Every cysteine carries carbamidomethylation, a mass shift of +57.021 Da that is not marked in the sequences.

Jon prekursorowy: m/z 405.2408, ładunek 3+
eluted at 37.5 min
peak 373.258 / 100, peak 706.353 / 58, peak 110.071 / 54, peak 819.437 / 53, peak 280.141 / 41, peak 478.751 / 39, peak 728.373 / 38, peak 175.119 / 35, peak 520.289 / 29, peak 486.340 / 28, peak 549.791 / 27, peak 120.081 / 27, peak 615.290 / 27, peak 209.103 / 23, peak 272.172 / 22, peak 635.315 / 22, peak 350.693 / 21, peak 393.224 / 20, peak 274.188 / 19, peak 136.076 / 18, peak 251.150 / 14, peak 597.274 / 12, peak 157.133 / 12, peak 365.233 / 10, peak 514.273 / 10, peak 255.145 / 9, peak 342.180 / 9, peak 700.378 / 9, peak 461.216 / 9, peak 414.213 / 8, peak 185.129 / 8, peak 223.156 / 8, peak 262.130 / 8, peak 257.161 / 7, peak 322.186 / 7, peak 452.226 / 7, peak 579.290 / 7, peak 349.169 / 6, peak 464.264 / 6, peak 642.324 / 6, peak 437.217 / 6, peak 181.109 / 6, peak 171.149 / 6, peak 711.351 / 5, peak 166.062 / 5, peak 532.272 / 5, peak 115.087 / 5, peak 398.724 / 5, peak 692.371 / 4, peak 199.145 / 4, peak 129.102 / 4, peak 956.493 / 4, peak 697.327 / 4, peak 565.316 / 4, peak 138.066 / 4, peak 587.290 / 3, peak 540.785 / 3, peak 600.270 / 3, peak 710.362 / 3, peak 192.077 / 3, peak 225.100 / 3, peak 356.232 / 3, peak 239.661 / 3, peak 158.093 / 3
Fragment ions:
175.119  y1 +R
274.188  y2 +V
373.258  y3 +V
486.340  y4 +I
414.213  b3 +YLH
615.290  b5 +SN
728.373  b6 +L
158.093  y1-NH3
257.161  y2-NH3
356.232  y3-NH3
597.274  b5-H2O
710.362  b6-H2O
711.351  b6-NH3
587.290  a5
700.378  a6
452.226  int(LHSN)
110.071  immonium H
136.076  immonium Y
ID: YLHSNLIVVR
Match probability: 0.99
Precursor error: +2.2 ppm | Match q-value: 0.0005 | From protein: Chondroitin sulfate N-acetylgalactosaminyltransferase 1 (Csgalnact1, Q8BJQ9) | Precursor neutral mass: 1212.701 Da
Likely also present: IAAHLADFTPR, 3+, precursor 404.56. Ions: b2 185.129, y2 272.172, b4 393.224, y4 520.289, y5 635.315, b7 692.371, y6 706.353, y7 819.437, y8 956.493

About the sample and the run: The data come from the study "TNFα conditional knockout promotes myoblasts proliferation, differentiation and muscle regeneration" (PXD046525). Sample source (organism): Mus musculus. The proteins had been digested by trypsin. The instrument in this experiment was Orbitrap Exploris 480; ions were fragmented by HCD.